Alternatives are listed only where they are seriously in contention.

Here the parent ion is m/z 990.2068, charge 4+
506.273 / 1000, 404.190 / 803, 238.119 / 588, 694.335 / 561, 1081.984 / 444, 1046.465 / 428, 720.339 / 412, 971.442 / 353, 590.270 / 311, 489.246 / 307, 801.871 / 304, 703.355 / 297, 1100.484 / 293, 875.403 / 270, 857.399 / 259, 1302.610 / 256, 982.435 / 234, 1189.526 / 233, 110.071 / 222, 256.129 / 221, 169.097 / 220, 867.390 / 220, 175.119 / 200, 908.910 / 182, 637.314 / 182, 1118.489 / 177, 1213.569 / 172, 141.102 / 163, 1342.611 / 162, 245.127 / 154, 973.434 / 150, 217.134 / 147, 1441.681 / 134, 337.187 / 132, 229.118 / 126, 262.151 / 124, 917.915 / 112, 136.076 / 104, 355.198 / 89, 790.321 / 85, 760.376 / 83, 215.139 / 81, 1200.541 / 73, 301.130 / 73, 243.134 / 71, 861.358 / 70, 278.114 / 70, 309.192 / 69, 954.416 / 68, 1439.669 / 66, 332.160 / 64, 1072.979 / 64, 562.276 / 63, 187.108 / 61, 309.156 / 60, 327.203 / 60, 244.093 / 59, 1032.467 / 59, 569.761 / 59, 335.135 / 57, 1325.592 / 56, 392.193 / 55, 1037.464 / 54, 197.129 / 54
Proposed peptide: (+144.10)-GSDWLGDQDAIHYMTEQAPASVVELENYGMPFSR
Match confidence: high
Close rivals: none
Modified residues: an iTRAQ 4-plex tag on the N-terminus | Monoisotopic mass: 3956.8107 Da | Cleavages seen: 26 of 33 | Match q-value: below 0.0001 | Source protein: Succinate dehydrogenase [ubiquinone] flavoprotein subunit, mitochondrial (Sdha, Q8K2B3) | Position in protein: 129-162 | Taxon: Mus musculus
Peaks accounted for:
175.12,y1
262.15,y2
506.27,y4
637.31,y5
694.34,y6
857.40,y7
971.44,y8
1100.48,y9
1213.57,y10
1342.61,y11
1441.68,y12
404.19,b3
590.27,b4
703.36,b5
760.38,b6
875.40,b7
1118.49,b9
1189.53,b10
1302.61,b11
1439.67,b12
720.34,b12++
801.87,b13++
867.39,b14++
917.92,b15++
982.44,b16++
1046.47,b17++
1081.98,b18++
245.13,y2-NH3
392.19,y3-NH3
489.25,y4-NH3
954.42,y8-NH3
1325.59,y11-NH3
908.91,b15-H2O++
973.43,b16-H2O++
1037.46,b17-H2O++
1072.98,b18-H2O++
1200.54,b21-H2O++
562.28,a4
141.10,int AP-CO
169.10,int AP
187.11,int SV
215.14,int EL-CO
229.12,int VE
238.12,int PAS-H2O
243.13,int EL
244.09,int DQ
256.13,int PAS
278.11,int NY
301.13,int HY
332.16,int PFS
335.14,int NYG
355.20,int PASV
110.07,imm H
136.08,imm Y

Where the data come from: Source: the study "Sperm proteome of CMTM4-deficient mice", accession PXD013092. Sample source (organism): Mus musculus. Experimental condition: material: sperm; itraq mix: Cmtm4 knockout and wild type. Proteins were cut into peptides with trypsin. Mass spectrometer: Q Exactive.